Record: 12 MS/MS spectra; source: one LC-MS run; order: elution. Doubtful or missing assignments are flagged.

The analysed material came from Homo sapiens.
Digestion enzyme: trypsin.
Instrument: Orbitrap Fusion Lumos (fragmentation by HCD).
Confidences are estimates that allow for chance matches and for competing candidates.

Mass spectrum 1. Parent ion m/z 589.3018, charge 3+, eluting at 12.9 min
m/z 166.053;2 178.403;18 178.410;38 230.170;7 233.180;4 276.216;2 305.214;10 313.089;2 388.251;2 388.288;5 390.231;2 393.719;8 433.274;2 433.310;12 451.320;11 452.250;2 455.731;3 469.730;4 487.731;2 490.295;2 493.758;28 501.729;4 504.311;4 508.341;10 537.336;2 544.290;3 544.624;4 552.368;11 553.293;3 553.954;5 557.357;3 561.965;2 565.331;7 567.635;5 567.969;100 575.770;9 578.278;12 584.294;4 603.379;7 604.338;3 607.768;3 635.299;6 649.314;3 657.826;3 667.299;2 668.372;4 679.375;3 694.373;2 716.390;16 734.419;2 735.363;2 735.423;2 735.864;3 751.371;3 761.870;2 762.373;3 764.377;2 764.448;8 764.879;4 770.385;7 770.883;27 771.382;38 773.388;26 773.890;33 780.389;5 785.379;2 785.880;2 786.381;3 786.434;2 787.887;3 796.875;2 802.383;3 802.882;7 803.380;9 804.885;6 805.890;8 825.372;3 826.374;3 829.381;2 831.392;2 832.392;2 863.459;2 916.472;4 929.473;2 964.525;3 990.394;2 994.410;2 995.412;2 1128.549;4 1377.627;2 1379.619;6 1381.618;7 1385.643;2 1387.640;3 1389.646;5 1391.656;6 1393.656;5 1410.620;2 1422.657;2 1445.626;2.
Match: unidentified
Neutral mass: 1764.884 Da

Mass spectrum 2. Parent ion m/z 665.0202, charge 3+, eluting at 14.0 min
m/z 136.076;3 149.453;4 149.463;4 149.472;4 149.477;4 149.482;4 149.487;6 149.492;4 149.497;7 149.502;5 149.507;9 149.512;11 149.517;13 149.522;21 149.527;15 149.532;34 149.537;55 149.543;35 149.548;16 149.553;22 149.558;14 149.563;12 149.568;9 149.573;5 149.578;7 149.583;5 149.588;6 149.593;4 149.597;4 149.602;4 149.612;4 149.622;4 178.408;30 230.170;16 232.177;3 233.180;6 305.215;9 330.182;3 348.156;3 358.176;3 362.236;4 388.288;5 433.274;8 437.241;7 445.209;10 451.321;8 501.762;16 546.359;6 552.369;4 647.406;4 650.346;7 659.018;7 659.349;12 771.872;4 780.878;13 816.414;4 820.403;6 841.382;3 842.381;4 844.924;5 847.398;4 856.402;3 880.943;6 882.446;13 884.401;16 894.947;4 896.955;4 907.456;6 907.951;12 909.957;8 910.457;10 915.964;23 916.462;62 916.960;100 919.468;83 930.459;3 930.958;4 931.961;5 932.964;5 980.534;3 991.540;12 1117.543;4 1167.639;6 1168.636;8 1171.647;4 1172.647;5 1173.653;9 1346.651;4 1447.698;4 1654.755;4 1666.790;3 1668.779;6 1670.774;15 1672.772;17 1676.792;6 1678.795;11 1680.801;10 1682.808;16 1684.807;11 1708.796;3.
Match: [TMTpro]-GALTTQDENGQTK[TMTpro] with a sodium ion in place of a proton (+21.982 Da); the site is not settled (confidence 40%)
Neutral mass: 1992.039 Da
Peak labels:
ion	m/z
y1	451.321
y2	552.369
y6 2+	501.762
y7	1117.543
y9	1346.651
y10	1447.698
y12 2+	816.414
b1	362.236
b2	433.274
b3	546.359
b4	647.406
b7	991.540
precursor-H2O 3+	659.018
precursor-NH3 3+	659.349
intact tag	305.215

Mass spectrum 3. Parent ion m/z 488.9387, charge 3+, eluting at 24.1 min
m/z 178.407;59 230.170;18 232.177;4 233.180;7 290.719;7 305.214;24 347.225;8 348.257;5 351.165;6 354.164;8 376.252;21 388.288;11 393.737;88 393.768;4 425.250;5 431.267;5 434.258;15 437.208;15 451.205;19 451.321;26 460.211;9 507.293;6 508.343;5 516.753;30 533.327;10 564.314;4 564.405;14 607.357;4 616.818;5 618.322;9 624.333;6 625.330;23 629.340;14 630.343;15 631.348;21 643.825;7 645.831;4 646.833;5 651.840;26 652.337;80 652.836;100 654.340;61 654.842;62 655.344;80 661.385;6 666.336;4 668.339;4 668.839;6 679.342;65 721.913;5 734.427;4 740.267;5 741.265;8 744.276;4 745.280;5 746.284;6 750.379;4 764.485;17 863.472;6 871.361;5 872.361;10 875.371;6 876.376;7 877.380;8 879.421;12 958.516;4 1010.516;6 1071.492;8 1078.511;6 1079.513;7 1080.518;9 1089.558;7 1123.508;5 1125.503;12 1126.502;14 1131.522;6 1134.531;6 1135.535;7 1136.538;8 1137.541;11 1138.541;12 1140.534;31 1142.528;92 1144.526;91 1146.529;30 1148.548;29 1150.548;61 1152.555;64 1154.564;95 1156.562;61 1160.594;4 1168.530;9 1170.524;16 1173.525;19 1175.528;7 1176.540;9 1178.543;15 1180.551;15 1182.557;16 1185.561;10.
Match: [TMTpro]-AMGDAEIK[TMTpro] with a sodium ion in place of a proton (+21.982 Da) (unlocalised) (confidence 40%)
Neutral mass: 1463.794 Da
Peak labels:
ion	m/z
y1	451.321
y2	564.405
y4 2+	393.737
y6	958.516
y7	1089.558
b1	376.252
b2	507.293
b3	564.314
b4	679.342
b5	750.379
a1	348.257
intact tag	305.214

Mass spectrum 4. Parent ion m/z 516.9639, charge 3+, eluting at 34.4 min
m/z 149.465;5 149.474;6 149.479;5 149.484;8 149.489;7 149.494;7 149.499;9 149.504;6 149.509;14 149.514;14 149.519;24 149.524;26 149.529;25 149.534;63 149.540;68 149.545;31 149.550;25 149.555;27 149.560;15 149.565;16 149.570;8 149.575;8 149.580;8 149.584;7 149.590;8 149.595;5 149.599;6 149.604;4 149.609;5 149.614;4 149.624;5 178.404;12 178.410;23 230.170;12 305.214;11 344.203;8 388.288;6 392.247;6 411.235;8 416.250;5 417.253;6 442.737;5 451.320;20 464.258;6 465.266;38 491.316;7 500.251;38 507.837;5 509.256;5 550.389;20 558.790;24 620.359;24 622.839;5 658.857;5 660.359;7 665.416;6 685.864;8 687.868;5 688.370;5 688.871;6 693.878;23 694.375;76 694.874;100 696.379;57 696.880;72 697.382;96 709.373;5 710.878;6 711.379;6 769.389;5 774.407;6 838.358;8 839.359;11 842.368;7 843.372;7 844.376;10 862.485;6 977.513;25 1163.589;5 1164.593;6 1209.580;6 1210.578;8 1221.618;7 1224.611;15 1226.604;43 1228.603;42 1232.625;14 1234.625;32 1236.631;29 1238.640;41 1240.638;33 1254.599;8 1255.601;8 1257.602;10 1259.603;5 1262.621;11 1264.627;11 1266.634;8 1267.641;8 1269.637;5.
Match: [TMTpro]-SVELEDVK[TMTpro] and a sodium ion in place of a proton (+21.982 Da), position not fixed by the fragments (confidence 40%)
Neutral mass: 1547.870 Da
Peak labels:
ion	m/z
y1	451.320
y2	550.389
y3 2+	344.203
y5 2+	465.266
b1	392.247
b2	491.316
b3	620.359
b5	862.485
intact tag	305.214

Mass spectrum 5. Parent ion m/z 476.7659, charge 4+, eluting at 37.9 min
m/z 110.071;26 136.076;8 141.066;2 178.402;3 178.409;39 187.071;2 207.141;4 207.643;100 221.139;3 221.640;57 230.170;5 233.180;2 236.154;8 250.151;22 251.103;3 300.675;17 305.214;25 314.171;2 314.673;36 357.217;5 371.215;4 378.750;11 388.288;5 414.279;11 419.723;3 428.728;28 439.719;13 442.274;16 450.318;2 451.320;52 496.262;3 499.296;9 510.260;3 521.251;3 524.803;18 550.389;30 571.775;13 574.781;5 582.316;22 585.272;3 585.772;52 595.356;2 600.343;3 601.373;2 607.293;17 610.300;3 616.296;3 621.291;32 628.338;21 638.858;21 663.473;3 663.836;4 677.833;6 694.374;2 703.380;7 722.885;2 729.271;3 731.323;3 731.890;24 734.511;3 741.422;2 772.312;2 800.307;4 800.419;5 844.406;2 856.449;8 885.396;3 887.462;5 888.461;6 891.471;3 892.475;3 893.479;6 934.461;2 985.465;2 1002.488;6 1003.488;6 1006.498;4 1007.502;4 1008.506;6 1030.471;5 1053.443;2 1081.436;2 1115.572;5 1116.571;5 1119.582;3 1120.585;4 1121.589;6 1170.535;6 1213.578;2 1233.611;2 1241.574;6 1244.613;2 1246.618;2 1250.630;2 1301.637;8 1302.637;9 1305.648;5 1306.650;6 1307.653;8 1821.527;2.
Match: [TMTpro]-HGEIDYEAIVK[TMTpro] with a sodium ion in place of a proton (+21.982 Da) (unlocalised) (confidence 90%)
Neutral mass: 1903.034 Da
Peak labels:
ion	m/z
y1	451.320
y2	550.389
y3	663.473
y4	734.511
y6 2+	524.803
y7 2+	582.316
y8 2+	638.858
y9 2+	703.380
y10 2+	731.890
b1	442.274
b1 2+	221.640
b2	499.296
b2 2+	250.151
b3	628.338
b3 2+	314.673
b4	741.422
b4 2+	371.215
b5	856.449
b5 2+	428.728
b6 2+	510.260
b7	1170.535
b7 2+	585.772
b8	1241.574
b8 2+	621.291
b9 2+	677.833
y9-H2O 2+	694.374
y10-H2O 2+	722.885
b5-H2O 2+	419.723
a1	414.279
a3	600.343
a8	1213.578
internal GE	187.071
H immonium	110.071
Y immonium	136.076
intact tag	305.214

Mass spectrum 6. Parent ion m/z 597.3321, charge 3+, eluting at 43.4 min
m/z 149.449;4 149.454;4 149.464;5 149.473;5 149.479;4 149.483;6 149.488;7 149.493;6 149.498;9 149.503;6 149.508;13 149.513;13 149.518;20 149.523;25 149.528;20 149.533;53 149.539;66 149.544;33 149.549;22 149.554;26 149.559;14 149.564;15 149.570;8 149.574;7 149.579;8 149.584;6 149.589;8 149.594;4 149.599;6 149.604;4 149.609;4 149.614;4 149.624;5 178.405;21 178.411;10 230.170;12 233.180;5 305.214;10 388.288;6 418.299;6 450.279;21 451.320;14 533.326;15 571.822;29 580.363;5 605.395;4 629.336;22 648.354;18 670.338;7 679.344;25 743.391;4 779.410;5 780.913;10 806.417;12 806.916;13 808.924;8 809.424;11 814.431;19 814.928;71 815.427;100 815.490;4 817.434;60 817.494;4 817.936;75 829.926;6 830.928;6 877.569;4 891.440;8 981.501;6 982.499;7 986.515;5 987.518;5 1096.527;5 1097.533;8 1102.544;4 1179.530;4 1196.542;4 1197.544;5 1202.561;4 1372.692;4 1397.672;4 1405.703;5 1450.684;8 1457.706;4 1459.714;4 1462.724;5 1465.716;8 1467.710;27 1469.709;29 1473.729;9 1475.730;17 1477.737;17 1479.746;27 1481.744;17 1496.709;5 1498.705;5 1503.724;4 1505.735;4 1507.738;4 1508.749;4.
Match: [TMTpro]-LDDNEALIEK[TMTpro] with a sodium ion in place of a proton (+21.982 Da); the site is not settled (confidence 40%)
Neutral mass: 1788.974 Da
Peak labels:
ion	m/z
y1	451.320
y2	580.363
y5	877.569
y7 2+	571.822
y8 2+	629.336
y9	1372.692
b1	418.299
b2	533.326
b3	648.354
b7	1097.533
intact tag	305.214

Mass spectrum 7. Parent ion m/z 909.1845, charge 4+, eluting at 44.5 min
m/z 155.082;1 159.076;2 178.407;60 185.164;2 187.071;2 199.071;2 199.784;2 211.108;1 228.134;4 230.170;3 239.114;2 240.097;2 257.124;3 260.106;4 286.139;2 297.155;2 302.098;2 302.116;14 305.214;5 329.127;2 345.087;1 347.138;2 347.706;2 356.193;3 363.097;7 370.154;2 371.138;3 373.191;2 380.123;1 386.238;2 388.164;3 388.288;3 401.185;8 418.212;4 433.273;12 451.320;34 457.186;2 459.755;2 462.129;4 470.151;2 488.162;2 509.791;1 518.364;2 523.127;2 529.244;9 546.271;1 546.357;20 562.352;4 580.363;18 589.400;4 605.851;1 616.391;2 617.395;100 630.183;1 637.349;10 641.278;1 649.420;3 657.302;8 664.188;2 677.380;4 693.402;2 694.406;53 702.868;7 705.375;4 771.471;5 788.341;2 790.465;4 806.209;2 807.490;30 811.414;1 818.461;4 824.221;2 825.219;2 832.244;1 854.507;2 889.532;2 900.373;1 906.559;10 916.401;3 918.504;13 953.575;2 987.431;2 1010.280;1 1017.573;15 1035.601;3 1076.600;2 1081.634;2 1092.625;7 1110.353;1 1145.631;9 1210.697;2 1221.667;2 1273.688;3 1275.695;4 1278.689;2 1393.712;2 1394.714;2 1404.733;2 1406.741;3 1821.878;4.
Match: [TMTpro]-QLAPGM[Oxidation]VQQMQSVC[Carbamidomethyl]SDC[Carbamidomethyl]N[Deamidated]GEGEVINEK[TMTpro] (confidence 90%)
Matched intensity: 73% | Neutral mass: 3632.709 Da
Peak labels:
ion	m/z
y1	451.320
y2	580.363
y3	694.406
y3 2+	347.706
y4	807.490
y5	906.559
y6	1035.601
y7	1092.625
y8	1221.667
y9	1278.689
y10	1393.712
b1	433.273
b2	546.357
b3	617.395
b5	771.471
b6	918.504
b7	1017.573
b8	1145.631
b9	1273.688
b10	1404.733
y2-H2O	562.352
y3-NH3	677.380
y4-NH3	790.465
y5-NH3	889.532
y6-NH3 2+	509.791
b6-CH4SO	854.507
b7-CH4SO	953.575
b8-CH4SO	1081.634
a2	518.364
a3	589.400
internal PG	155.082
internal GE-CO	159.076
internal GE	187.071
internal VQ	228.134
internal QQ	257.124
internal QM	260.106
internal GEV	286.139
internal N[Deamidated]GE	302.098
internal PGM[Oxidation]	302.116
internal MQS-H2O	329.127
internal C[Carbamidomethyl]SD-H2O	345.087
internal MQS	347.138
internal VQQ	356.193
internal C[Carbamidomethyl]SD	363.097
internal QQM	388.164
internal PGM[Oxidation]V	401.185
internal C[Carbamidomethyl]N[Deamidated]GE	462.129
internal C[Carbamidomethyl]SDC[Carbamidomethyl]	523.127
internal PGM[Oxidation]VQ	529.244
internal PGM[Oxidation]VQQ	657.302
intact tag	305.214
y10 iso1	1394.714

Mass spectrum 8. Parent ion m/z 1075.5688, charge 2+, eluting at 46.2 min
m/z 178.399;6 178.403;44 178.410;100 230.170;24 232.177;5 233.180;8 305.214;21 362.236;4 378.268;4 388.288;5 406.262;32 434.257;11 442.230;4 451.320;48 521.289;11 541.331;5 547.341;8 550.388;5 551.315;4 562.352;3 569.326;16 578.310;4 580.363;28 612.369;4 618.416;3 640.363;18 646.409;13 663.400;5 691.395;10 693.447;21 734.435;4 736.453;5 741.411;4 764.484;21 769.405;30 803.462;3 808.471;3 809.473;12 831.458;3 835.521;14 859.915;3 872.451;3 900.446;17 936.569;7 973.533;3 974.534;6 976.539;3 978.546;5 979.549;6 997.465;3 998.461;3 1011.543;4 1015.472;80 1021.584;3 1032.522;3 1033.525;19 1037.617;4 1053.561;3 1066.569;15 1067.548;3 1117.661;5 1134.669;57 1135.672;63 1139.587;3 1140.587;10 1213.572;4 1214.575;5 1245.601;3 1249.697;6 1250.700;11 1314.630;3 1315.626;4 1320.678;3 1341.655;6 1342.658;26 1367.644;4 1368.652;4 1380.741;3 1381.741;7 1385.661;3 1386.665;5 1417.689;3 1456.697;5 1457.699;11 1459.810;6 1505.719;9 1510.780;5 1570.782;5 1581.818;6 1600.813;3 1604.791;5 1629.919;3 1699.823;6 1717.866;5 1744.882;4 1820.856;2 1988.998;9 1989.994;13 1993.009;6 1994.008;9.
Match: [TMTpro]-TYAEMDPTTAALEK[TMTpro] at M+1 (confidence 99%)
Matched intensity: 53% | Neutral mass: 2149.123 Da (M+1 peak)
Peak labels:
ion	m/z
y1	451.320
y2	580.363
y3	693.447
y4	764.484
y5	835.521
y6	936.569
y7	1037.617
y8	1134.669
y9	1249.697
y10	1380.741
y13 2+	872.451
b1	406.262
b2	569.326
b3	640.363
b4	769.405
b5	900.446
b6	1015.472
b8	1213.572
b9	1314.630
b10	1385.661
b11	1456.697
y2-H2O	562.352
b2-H2O	551.315
b6-H2O	997.465
b10-H2O	1367.644
a1	378.268
a2	541.331
a3	612.369
a4	741.411
internal PTTAA	442.230
intact tag	305.214
b6-H2O iso1	998.461
y8 iso1	1135.672
b8 iso1	1214.575
y9 iso1	1250.700
b9 iso1	1315.626
b10-H2O iso1	1368.652
y10 iso1	1381.741
b10 iso1	1386.665
b11 iso1	1457.699

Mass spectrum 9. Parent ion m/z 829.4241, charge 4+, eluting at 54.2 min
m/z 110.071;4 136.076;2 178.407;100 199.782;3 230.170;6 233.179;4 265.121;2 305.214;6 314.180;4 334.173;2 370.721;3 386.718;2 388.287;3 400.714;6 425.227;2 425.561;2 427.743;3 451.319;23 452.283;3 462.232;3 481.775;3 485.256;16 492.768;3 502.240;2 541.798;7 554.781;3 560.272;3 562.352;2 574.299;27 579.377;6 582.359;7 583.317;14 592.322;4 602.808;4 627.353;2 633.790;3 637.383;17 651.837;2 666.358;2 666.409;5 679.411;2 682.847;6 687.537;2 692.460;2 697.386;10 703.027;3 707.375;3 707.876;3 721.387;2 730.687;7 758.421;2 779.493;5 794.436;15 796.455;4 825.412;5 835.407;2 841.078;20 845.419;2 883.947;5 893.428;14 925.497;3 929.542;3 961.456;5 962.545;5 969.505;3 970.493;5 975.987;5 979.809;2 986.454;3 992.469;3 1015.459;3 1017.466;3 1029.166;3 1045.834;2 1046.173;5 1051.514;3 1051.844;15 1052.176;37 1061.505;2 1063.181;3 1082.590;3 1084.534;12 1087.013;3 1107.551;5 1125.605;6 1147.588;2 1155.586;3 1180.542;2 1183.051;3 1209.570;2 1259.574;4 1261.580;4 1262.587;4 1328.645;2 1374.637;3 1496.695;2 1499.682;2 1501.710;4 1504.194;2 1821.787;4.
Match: [TMTpro]-FNIDGNNERPSPPPNVDYPLDGEK[TMTpro] and a sodium ion in place of a proton (+21.982 Da), position not fixed by the fragments (confidence 40%)
Neutral mass: 3313.667 Da
Peak labels:
ion	m/z
y1	451.319
y3	637.383
y6 2+	492.768
y7	1147.588
y7 2+	574.299
y13 2+	883.947
y15 2+	975.987
y16 3+	703.027
y20 3+	841.078
b1	452.283
b3	679.411
b4	794.436
b9 2+	682.847
b17 2+	1084.534
y2-H2O	562.352
Y immonium	136.076
intact tag	305.214

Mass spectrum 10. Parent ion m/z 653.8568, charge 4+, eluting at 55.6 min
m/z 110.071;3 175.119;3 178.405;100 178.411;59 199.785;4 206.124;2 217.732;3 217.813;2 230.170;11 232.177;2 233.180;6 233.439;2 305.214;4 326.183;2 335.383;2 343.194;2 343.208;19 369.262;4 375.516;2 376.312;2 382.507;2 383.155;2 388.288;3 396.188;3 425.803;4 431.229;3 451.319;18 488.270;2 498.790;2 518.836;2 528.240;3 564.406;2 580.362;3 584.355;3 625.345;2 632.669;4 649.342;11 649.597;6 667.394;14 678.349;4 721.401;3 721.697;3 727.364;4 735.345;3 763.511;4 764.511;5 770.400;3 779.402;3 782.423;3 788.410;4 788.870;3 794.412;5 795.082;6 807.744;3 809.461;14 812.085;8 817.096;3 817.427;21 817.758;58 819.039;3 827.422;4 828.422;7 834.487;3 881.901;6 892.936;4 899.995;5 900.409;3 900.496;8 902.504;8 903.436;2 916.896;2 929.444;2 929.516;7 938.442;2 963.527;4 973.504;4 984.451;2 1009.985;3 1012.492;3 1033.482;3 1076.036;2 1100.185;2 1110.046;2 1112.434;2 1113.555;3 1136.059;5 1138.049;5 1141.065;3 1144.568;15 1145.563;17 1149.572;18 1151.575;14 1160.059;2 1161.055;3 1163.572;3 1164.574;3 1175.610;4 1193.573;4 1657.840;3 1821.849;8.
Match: [TMTpro]-K[TMTpro]LGEMWNNLNDSEK[TMTpro] with a sodium ion in place of a proton (+21.982 Da); the site is not settled (confidence 90%)
Neutral mass: 2611.398 Da
Peak labels:
ion	m/z
y1	451.319
y2	580.362
y3	667.394
y7	1145.563
y10 2+	788.870
y12 2+	881.901
y13 2+	938.442
b1 2+	369.262
b2 2+	425.803
b4 2+	518.836
b5 2+	584.355
b11 2+	973.504
y13-H2O 2+	929.444
precursor-NH3 4+	649.597
intact tag	305.214

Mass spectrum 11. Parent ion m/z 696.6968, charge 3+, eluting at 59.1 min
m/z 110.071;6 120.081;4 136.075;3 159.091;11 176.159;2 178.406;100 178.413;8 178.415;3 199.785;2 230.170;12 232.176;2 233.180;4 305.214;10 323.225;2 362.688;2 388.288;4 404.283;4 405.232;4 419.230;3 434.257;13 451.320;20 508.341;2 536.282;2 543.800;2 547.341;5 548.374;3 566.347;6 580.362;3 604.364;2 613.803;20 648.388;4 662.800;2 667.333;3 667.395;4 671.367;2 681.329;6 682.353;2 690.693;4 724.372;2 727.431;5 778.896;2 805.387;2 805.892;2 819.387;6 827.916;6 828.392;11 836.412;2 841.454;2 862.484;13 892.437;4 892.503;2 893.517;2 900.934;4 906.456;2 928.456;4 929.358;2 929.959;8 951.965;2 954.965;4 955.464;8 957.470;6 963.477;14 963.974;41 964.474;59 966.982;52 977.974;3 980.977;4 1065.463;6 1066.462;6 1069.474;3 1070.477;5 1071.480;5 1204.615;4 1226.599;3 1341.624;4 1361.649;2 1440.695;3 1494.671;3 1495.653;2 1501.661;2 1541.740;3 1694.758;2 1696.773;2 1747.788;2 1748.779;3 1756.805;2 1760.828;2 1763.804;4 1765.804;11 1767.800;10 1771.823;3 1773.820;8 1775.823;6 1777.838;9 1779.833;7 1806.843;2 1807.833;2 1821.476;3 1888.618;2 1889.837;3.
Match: [TMTpro]-ELTVDNSFEFEK[TMTpro] with a sodium ion in place of a proton (+21.982 Da) (unlocalised) (confidence 90%)
Neutral mass: 2087.069 Da
Peak labels:
ion	m/z
y1	451.320
y2	580.362
y3	727.431
y7	1226.599
y7 2+	613.803
y8	1341.624
y9	1440.695
y10	1541.740
y11 2+	827.916
b1	434.257
b2	547.341
b3	648.388
b5	862.484
b9	1361.649
y8-NH3 2+	662.800
precursor-H2O 3+	690.693
F immonium	120.081
intact tag	305.214

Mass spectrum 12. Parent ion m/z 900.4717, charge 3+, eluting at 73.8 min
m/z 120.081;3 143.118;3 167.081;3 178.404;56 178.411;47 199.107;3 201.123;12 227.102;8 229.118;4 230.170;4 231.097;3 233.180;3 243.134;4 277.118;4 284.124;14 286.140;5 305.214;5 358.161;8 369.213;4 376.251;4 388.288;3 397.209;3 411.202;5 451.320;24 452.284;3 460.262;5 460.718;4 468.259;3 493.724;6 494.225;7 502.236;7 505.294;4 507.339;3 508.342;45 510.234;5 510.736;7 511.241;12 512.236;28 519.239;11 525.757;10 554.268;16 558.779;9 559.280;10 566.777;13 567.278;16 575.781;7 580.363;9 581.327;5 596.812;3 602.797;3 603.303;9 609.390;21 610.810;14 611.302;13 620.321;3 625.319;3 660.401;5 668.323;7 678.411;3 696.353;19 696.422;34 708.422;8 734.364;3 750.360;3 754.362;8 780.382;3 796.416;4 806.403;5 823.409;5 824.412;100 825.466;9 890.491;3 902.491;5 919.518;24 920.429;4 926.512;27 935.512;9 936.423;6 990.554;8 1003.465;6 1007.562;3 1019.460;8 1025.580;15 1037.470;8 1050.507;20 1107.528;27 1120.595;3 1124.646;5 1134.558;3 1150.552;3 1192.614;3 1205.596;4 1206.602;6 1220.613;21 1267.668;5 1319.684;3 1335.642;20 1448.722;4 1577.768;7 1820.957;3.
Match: none found
Neutral mass: 2698.393 Da